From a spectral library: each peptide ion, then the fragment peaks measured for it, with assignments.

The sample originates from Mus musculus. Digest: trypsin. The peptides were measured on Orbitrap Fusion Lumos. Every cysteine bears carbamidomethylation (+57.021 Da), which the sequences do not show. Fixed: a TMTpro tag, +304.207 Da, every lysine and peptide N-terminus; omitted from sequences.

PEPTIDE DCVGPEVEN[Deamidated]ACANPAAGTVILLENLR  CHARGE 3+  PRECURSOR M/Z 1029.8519
110.071	17	?
120.080	14	?
136.075	9	?
141.065	6	?
141.102	10	PA-CO internal
155.081	12	GP internal
158.092	7	y1-NH3+
159.091	5	?
169.097	17	PA internal
175.119	29	y1+
183.112	5	TV-H2O internal
195.076	7	?
199.107	7	PE-CO internal
199.180	6	?
200.139	5	NL-CO internal
201.123	8	TV internal
204.080	8	AC-CO internal
211.144	5	?
212.103	11	NP internal
226.118	7	?
227.102	21	PE internal
228.134	5	NL internal
229.118	6	EV internal
230.170	15	?
232.075	10	AC internal
240.134	13	PAA internal
244.092	5	EN internal
245.076	7	EN[Deamidated] internal
249.087	7	?
256.129	7	?
262.150	11	?
283.140	5	ANP internal
284.124	22	GPE internal
305.214	21	tag ion
311.171	5	?
323.225	12	?
326.171	7	PEV internal
337.150	5	?
344.144	6	VEN[Deamidated] internal
346.117	8	CAN internal
355.198	7	?
368.684	10	?
371.213	7	?
380.192	9	?
383.192	5	VGPE internal
385.219	6	y3-NH3+
398.202	5	PAAGT internal
402.245	18	y3+
404.283	7	?
418.298	17	?
420.241	26	b1+
451.319	27	?
475.320	6	?
479.260	8	?
481.732	8	?
497.270	4	PAAGTV internal
531.263	5	?
531.288	10	y4+
537.338	4	?
552.230	5	?
552.276	6	a2+
564.404	6	?
570.240	6	PEVEN[Deamidated] internal
576.367	12	?
580.271	42	b2+
588.331	5	?
604.362	17	?
627.262	5	?
644.371	18	y5+
651.345	30	a3+
668.372	5	?
679.340	77	b3+
689.454	5	?
736.361	100	b4+
757.456	28	y6+
811.920	4	?
855.463	19	?
870.539	36	y7+
934.461	8	a6+
962.456	77	b6+
969.608	16	y8+
1033.531	5	a7+
1052.649	4	y9-H2O+
1061.524	28	b7+
1070.656	8	y9+
1079.601	6	?
1083.573	24	?
1127.677	53	y10+
1180.704	5	y11-H2O+
1190.569	21	b8+
1198.714	43	y11+
1269.749	20	y12+
1305.593	24	b9+
1348.798	5	y13-H2O+
1366.803	99	y13+
1376.631	15	b10+
1480.846	26	y14+
1491.819	5	?
1551.881	8	y15+
1721.737	4	b13+
P(correct): 99%

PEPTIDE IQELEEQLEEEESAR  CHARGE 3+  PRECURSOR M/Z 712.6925
110.071	25	?
115.086	3	?
120.080	9	?
136.075	14	?
158.092	4	y1-NH3+
175.119	14	y1+
181.580	4	?
195.076	4	?
195.655	3	?
197.128	8	?
209.139	4	?
212.102	3	?
213.087	4	?
215.138	4	EL-CO internal
221.103	3	?
225.123	4	EL-H2O internal
226.118	7	?
229.129	3	y2-NH3+
230.170	16	?
232.177	3	?
240.098	11	QE-H2O internal
241.081	22	EE-H2O internal
243.133	9	EL internal
246.156	4	y2+
258.108	8	QE internal
259.092	13	EE internal
273.682	6	?
304.230	3	?
305.214	17	tag ion
316.161	4	y3-NH3+
323.225	10	?
333.188	16	y3+
338.203	4	?
354.166	3	?
369.140	4	?
370.123	3	?
388.288	6	?
390.303	11	a1+
394.745	3	?
404.282	4	?
418.298	37	b1+
420.241	4	?
428.236	3	?
435.326	3	?
451.320	30	?
462.230	13	y4+
504.309	5	?
508.341	19	?
517.366	5	?
531.382	3	?
542.950	4	?
546.357	32	b2+
564.405	3	?
573.261	4	y5-H2O+
582.320	6	?
591.273	16	y5+
621.425	10	?
630.376	7	?
630.451	3	?
647.404	10	a3+
674.396	6	?
675.399	100	b3+
679.414	4	?
702.304	7	y6-H2O+
720.315	23	y6+
729.446	15	?
748.431	6	?
760.488	5	a4+
788.483	29	b4+
806.391	4	?
807.508	3	?
813.337	3	?
831.346	12	y7-H2O+
835.556	3	?
849.357	50	y7+
889.531	5	a5+
917.525	26	b5+
962.441	36	y8+
982.544	18	?
1046.567	10	b6+
1072.489	5	y9-H2O+
1073.472	11	y9-NH3+
1090.498	12	y9+
1113.584	7	?
1174.625	6	b7+
1201.531	4	y10-H2O+
1213.647	4	?
1219.542	12	y10+
1241.643	30	?
1266.720	23	?
1268.728	13	?
1330.575	3	y11-H2O+
1348.583	8	y11+
1376.709	6	?
1404.707	21	?
1421.731	8	?
1504.769	11	?
1532.765	42	?
1641.829	13	?
1670.828	7	?
P(correct): 99%

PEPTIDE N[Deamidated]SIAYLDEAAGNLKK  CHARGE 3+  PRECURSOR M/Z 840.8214
110.071	3	?
120.080	8	?
124.285	3	?
136.075	16	Imm-Y
140.320	3	?
144.372	3	?
145.891	3	?
155.081	13	?
158.092	3	?
159.091	3	?
170.024	3	?
175.118	11	?
176.153	3	?
176.159	4	?
181.064	3	?
181.579	8	?
187.071	8	?
187.110	3	?
199.107	15	?
201.123	5	?
202.052	3	?
210.511	4	?
214.766	3	?
227.102	38	?
230.170	35	?
232.176	9	?
244.092	8	?
248.194	4	?
256.128	6	?
268.165	5	?
284.124	39	?
286.103	11	?
287.142	11	?
305.214	24	tag ion
323.224	8	?
341.145	17	?
344.163	11	?
345.845	4	?
352.185	3	?
357.140	14	?
369.213	10	?
380.157	4	?
388.288	13	?
397.208	8	?
398.167	5	?
404.283	4	?
420.241	17	b1+
428.177	10	?
450.316	20	?
451.319	100	y1+
452.177	4	?
454.228	5	?
461.304	5	?
470.186	8	?
507.273	13	b2+
509.197	7	?
527.209	14	?
532.211	4	?
539.328	9	?
548.372	11	?
549.385	20	?
550.388	73	?
566.220	7	?
575.347	5	?
579.324	7	?
584.230	9	?
592.360	8	a3+
602.346	5	b3-H2O+
620.356	15	b3+
635.891	4	?
640.291	7	?
644.267	4	?
648.453	17	?
649.456	54	?
662.276	8	?
667.360	4	?
672.260	5	?
691.393	34	b4+
711.275	5	?
731.575	4	?
740.304	4	?
789.342	6	?
812.519	13	?
832.381	7	?
854.457	16	b5+
869.540	23	?
919.465	6	?
920.464	7	?
967.544	6	b6+
998.582	9	y13-H2O++
1055.606	6	?
1082.570	13	b7+
1112.626	15	?
1183.166	5	?
1211.612	5	b8+
1282.645	5	b9+
1523.729	24	?
1526.726	5	?
1821.374	4	?
1990.301	5	?
P(correct): 99%